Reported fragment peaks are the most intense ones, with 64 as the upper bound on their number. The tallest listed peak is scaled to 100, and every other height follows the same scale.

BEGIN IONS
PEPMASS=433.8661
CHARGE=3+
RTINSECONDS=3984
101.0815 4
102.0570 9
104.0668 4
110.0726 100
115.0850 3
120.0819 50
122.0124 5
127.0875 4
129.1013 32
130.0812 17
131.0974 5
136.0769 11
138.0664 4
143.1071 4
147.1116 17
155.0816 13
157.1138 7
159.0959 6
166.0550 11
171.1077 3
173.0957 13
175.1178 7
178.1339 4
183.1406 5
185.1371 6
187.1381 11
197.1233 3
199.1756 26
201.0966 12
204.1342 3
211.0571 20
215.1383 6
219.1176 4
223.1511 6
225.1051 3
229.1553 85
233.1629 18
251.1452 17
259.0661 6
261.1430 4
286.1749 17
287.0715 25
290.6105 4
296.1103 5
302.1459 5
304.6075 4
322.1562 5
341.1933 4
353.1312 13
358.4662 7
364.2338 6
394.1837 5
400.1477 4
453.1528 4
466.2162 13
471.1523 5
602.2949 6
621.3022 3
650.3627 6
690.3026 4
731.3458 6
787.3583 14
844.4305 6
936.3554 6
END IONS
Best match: LLHC[+45.9877]PSHLGC[+45.9877]K 99%
PTMs: methylthio (MMTS) blocking on C4 and methylthio (MMTS) blocking on C10 | Molecular formula: C54H90N16O13S4 | Error: +0.7 ppm | Intensity explained: 30% | Precursor neutral mass: 1298.576 Da | Order not shown by the fragments: L1-H3, S6-H7
Assigned peaks: 110.0726 -> imm H, 129.1013 -> y1-H2O, 147.1116 -> y1, 296.1103 -> y2, 353.1312 -> y3, 364.2338 -> b3, 394.1837 -> y7^2+, 400.1477 -> int. LHC[+45.9877], 466.2162 -> y4, 690.3026 -> y6, 787.3583 -> y7, 936.3554 -> y8

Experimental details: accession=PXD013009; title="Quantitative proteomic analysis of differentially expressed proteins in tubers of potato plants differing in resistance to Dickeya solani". In terms of species, the sample is from Solanum tuberosum. Experimental condition: material: tuber tissue. Protein digestion was performed with trypsin. The instrument was Q Exactive.